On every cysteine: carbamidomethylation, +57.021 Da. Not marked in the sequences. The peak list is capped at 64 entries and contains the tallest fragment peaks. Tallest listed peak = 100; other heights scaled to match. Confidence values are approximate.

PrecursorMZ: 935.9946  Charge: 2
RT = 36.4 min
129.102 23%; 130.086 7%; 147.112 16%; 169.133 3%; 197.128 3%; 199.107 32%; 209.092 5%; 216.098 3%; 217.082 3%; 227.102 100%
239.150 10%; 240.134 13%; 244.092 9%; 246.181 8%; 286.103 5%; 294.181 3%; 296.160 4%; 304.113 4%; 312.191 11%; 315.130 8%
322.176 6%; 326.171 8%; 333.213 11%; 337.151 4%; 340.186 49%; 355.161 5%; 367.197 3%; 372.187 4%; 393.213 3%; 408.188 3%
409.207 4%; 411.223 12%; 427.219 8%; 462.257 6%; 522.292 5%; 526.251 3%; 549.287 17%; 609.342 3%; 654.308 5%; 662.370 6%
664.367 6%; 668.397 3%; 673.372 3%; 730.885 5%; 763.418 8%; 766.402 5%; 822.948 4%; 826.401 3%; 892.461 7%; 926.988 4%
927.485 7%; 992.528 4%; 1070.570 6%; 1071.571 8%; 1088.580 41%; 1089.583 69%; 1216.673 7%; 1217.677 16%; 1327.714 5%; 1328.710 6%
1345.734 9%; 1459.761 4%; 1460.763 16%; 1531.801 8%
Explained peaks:
147.112: y1+
246.181: y2+
333.213: y3+
462.257: y4+
549.287: y5+
662.370: y6+
763.418: y7+
892.461: y8+
1088.580: y10+
1216.673: y11+
129.102: y1-H2O+
130.086: y1-NH3+
1070.570: y10-H2O+
1327.714: y12-NH3+
926.988: precursor-H2O++
286.103: SES-H2O internal
304.113: SES internal
326.171: PVE internal
427.219: PVET internal
927.485: precursor-H2O++ M+1
1071.571: y10-H2O+ M+1
1328.710: y12-NH3+ M+1
Rank 1: [Formyl]-EALANQKPVETISESVK
Chance of being right: 40%
Competing matches: EALANQK[Formyl]PVETISESVK (prob. 15%)
The fragments leave the site open.

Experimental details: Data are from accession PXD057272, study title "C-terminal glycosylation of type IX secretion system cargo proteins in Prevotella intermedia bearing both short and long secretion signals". The sample is from Prevotella intermedia ATCC 25611 = DSM 20706. Experimental condition: strain: ATCC 25611; medium: brain-heart infusion and tryptic soy broth with hemin, vitamin K and cysteine; time: 24 h growth. Protease for the digest: trypsin. Instrument = Orbitrap Fusion Lumos.